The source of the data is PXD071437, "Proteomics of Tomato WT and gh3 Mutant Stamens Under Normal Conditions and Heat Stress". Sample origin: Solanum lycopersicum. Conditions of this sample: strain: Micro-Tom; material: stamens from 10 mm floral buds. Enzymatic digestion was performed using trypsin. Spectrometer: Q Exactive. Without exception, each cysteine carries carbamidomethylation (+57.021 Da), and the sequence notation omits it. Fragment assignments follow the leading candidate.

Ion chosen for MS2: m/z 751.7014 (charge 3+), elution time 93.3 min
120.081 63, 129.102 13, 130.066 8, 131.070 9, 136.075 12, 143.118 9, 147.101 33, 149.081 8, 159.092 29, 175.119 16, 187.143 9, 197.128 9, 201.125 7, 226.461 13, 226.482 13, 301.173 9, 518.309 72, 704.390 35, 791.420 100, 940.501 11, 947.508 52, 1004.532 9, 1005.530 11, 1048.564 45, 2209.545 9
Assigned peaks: 120.08 F immonium, 159.09 W immonium, 175.12 y1+, 197.13 int PV, 201.13 int VT, 518.31 y4+, 704.39 y5+, 791.42 y6+, 947.51 y8+, 1048.56 y9+
Call: GSADEFAVGGTGGVTGVSWPVFR
How sure: probable, 90%
PTMs: none
Monoisotopic mass: 2252.0862 Da
Precursor error: -1.7 ppm
Explained intensity: 71%
Bond coverage: 6 of 22
Source protein: Eukaryotic translation initiation factor 3 subunit B (LOC101267059, A0A3Q7EK17)
Protein's organism: Solanum lycopersicum
Stretches of unproven order: G1-V14, G16-V17, P20-F22